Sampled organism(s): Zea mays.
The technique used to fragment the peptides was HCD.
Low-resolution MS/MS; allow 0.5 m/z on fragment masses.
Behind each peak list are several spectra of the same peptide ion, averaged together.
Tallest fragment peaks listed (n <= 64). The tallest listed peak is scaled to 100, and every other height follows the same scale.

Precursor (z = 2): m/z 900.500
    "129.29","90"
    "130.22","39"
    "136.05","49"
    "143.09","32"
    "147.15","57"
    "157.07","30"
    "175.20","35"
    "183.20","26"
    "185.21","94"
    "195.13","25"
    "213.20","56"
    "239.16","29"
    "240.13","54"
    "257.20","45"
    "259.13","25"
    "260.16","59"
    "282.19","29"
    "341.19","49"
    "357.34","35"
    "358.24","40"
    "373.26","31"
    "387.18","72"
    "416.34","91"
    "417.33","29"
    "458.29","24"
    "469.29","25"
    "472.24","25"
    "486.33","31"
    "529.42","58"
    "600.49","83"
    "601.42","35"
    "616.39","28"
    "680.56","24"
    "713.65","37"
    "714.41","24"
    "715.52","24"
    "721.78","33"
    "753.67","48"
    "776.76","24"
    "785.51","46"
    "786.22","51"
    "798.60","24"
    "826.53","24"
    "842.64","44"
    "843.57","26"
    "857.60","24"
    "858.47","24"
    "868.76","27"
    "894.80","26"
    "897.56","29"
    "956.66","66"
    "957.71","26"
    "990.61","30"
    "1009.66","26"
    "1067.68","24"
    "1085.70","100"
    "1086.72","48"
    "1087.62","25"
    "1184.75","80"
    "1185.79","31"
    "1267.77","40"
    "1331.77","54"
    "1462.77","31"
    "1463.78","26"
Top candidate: VIQQM(ox)VENEIALGVLK - 99%
Molecular formula: C79H138N20O25S | Theoretical neutral mass: 1798.9863 Da | Order taken from the database: V1-I2, G13-V14
What each peak is: 147.15 [y1]; 260.16 [y2]; 416.34 [y4]; 529.42 [y5]; 600.49 [y6]; 713.65 [y7]; 842.64 [y8]; 956.66 [y9]; 1085.70 [y10]; 1184.75 [y11]; 1331.77 [y12]; 213.20 [b2]; 341.19 [b3]; 469.29 [b4]; 616.39 [b5]; 715.52 [b6]; 1067.68 [y10-H2O]; 195.13 [b2-H2O]; 826.53 [b7-H2O]; 185.21 [a2]; 417.33 [y4+i]; 601.42 [y6+i]; 843.57 [y8+i]; 957.71 [y9+i]; 1086.72 [y10+i]; 1185.79 [y11+i]